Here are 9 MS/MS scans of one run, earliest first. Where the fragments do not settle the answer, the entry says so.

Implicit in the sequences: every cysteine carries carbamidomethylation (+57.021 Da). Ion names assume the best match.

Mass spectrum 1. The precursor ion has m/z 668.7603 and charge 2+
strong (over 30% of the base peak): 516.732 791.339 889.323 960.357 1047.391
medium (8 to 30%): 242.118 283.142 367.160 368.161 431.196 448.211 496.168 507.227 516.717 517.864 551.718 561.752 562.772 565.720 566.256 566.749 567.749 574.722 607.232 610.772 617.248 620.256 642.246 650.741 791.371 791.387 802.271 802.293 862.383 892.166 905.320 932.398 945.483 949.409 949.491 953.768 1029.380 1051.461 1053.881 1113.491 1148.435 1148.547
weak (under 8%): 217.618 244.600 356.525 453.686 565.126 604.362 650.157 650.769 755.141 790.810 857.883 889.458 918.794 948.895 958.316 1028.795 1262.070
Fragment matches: y6 (802.293) | y7 (889.323) | y8 (960.357) | y9 (1047.391) | y10 (1148.435) | y10²⁺ (574.722) | b5 (448.211) | y7-H3PO4 (791.339) | y8-H3PO4 (862.383) | y9-H3PO4 (949.409) | y9-H2O (1029.380) | y10-H2O²⁺ (565.720)
Interpretation: STTSASTS(ph)EEEK, uncertain; or STTSAST(ph)SEEEK, outside chance; or STTSAS(ph)TSEEEK, outside chance
These differ only in where the modification sits.

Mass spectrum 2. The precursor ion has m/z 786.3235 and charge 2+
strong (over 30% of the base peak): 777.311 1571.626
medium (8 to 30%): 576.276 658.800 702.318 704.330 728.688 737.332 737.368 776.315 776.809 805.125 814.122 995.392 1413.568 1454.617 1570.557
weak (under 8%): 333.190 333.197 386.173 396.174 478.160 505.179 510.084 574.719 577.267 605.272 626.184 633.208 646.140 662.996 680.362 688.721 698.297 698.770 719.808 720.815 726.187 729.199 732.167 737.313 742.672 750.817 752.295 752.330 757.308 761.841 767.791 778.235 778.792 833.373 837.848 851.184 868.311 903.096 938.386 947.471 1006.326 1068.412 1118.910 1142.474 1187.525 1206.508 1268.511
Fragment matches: y3 (333.190) | y5 (576.276) | y6 (704.330) | y7 (833.373) | y12 (1413.568) | b6 (626.184) | b8 (868.311) | y11-H3PO4 (1187.525) | y12-NH3²⁺ (698.770) | parent-H3PO4²⁺ (737.332) | parent-H2O²⁺ (777.311)
Interpretation: ASQGS(ph)DLEQNEASR, probable

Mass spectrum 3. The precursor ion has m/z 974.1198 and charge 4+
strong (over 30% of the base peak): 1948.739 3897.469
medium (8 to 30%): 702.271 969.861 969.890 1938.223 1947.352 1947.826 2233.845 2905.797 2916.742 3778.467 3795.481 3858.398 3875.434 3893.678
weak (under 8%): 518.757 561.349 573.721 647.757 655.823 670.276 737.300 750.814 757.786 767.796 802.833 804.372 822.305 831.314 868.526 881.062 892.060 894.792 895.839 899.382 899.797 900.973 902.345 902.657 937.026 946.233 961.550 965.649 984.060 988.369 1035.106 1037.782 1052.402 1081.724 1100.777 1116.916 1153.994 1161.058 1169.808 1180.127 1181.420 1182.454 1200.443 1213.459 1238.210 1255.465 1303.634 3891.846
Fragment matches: y19²⁺ (1052.402) | y20²⁺ (1116.916) | y21²⁺ (1181.420) | y33³⁺ (1255.465) | b12²⁺ (702.271) | b14²⁺ (831.314) | b15²⁺ (895.839) | b10-H2O (1200.443) | b13-H2O²⁺ (757.786) | b14-H2O²⁺ (822.305) | parent-NH3⁴⁺ (969.861)
Interpretation: EEEGEKEEEEGQEEEEEEDEGAKSDQAEEGGS(ph)EK, uncertain; or EEEGEKEEEEGQEEEEEEDEGAKS(ph)DQAEEGGSEK, outside chance
These differ only in where the modification sits.

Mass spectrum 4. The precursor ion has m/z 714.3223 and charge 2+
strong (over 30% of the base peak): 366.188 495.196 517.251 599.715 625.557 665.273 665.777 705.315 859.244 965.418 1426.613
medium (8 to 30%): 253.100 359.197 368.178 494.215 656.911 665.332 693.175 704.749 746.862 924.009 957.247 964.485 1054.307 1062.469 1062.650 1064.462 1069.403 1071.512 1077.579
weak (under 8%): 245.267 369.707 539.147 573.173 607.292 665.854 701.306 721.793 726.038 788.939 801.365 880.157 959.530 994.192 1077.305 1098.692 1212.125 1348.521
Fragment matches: y8 (1062.469) | b3 (366.188) | b8 (965.418) | parent-H2O²⁺ (705.315)
Interpretation: FFAPECGRCQR, uncertain

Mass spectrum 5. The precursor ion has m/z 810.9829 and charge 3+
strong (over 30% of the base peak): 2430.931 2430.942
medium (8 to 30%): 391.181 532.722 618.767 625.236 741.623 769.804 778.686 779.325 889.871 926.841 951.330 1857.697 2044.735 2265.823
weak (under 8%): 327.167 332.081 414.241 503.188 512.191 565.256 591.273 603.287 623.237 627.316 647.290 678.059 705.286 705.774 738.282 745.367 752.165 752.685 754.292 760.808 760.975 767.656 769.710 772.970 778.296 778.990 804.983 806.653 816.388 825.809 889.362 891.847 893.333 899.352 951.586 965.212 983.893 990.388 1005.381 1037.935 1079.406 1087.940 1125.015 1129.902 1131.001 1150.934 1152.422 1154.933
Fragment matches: y3 (391.181) | y6 (778.296) | y7 (893.333) | y15²⁺ (889.362) | y20³⁺ (772.970) | b10²⁺ (532.722) | b13²⁺ (705.286) | b14²⁺ (769.804) | b16²⁺ (891.847) | y18-H3PO4²⁺ (1037.935) | b14-H2O²⁺ (760.808) | parent-H2O³⁺ (804.983) | parent (2430.931) | y15²⁺+i (889.871)
Interpretation: NGSLDS(ph)PGKQDTEEDEEEDEK, favoured; or NGS(ph)LDSPGKQDTEEDEEEDEK, outside chance
These differ only in where the modification sits.

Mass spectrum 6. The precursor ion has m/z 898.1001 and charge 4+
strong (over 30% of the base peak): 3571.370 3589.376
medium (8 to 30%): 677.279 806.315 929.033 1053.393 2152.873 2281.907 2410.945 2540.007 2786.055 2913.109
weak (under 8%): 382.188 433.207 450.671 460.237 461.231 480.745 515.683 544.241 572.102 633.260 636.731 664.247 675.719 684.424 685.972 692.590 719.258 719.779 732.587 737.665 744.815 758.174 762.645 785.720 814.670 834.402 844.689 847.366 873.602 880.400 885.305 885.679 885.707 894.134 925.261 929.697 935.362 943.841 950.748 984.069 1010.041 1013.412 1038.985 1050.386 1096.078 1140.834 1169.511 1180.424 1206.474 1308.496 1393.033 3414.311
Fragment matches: y3 (433.207) | y5 (677.279) | y6 (806.315) | y7 (935.362) | y8 (1050.386) | y10 (1308.496) | y11²⁺ (719.258) | b8²⁺ (460.237) | b19 (2152.873) | b20 (2281.907) | b21 (2410.945) | b22 (2540.007) | b23³⁺ (885.679) | b25 (2913.109) | b26³⁺ (1010.041) | b28³⁺ (1096.078) | y4-H2O (544.241) | b13-H2O²⁺ (744.815) | parent-H3PO4⁴⁺ (873.602) | parent (3589.376)
Interpretation: MHNLHGTKPPPS(ph)EGSDEEEEEEDEEDEEER, uncertain; or MHNLHGTKPPPSEGS(ph)DEEEEEEDEEDEEER, uncertain; or MHNLHGT(ph)KPPPSEGSDEEEEEEDEEDEEER, outside chance
These differ only in where the modification sits.

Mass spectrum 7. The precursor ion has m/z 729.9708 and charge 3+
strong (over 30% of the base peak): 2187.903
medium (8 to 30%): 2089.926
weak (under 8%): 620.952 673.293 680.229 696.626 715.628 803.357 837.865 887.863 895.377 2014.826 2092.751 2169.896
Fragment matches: y14²⁺ (803.357) | y15-H3PO4²⁺ (837.865) | y16-H3PO4²⁺ (895.377) | b6-H2O (680.229) | parent (2187.903)
Interpretation: TAKDS(ph)DDDDDVAVTVDRDR, uncertain

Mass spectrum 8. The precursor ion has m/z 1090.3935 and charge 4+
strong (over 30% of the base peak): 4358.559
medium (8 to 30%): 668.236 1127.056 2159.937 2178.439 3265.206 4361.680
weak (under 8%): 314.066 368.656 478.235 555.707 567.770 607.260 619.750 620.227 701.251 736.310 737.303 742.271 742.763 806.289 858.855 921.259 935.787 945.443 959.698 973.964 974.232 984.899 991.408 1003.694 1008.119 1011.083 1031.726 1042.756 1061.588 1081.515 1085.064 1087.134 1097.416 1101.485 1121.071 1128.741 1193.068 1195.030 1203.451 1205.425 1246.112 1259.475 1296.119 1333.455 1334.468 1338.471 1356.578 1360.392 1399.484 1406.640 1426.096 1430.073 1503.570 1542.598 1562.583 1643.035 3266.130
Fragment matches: y5 (607.260) | y6 (736.310) | y6²⁺ (368.656) | y13²⁺ (806.289) | b22²⁺ (1259.475) | b25³⁺ (959.698) | b26²⁺ (1503.570) | b29³⁺ (1127.056) | y11-H2O²⁺ (668.236) | y27-H2O (3266.130) | b16-H3PO4²⁺ (858.855) | parent (4358.559)
Interpretation: KDDSQSLADDS(ph)GKEEEDAECIDDDEEDEEDEEEDSEK, outside chance; or KDDSQS(ph)LADDSGKEEEDAECIDDDEEDEEDEEEDSEK, outside chance; or KDDS(ph)QSLADDSGKEEEDAECIDDDEEDEEDEEEDSEK, outside chance
These differ only in where the modification sits.

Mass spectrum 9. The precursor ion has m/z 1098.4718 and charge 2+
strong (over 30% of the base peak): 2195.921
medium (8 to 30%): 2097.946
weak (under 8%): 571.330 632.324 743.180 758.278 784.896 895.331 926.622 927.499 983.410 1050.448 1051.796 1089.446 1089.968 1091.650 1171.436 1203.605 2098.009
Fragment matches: y8 (927.499) | y10 (1203.605) | y13²⁺ (784.896) | y16²⁺ (983.410) | b6 (743.180) | b7-H3PO4 (758.278) | parent (2195.921)
Interpretation: TEDS(ph)DDIHFEPVVQMPEK, favoured; or T(ph)EDSDDIHFEPVVQMPEK, outside chance
These differ only in where the modification sits.

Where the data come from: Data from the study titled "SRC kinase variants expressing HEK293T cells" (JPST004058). Organism(s): Homo sapiens. Conditions of this sample: strain: HEK293T; material: cell lysate; extract: TiO2 phosphopeptide enrichment. Protease: trypsin.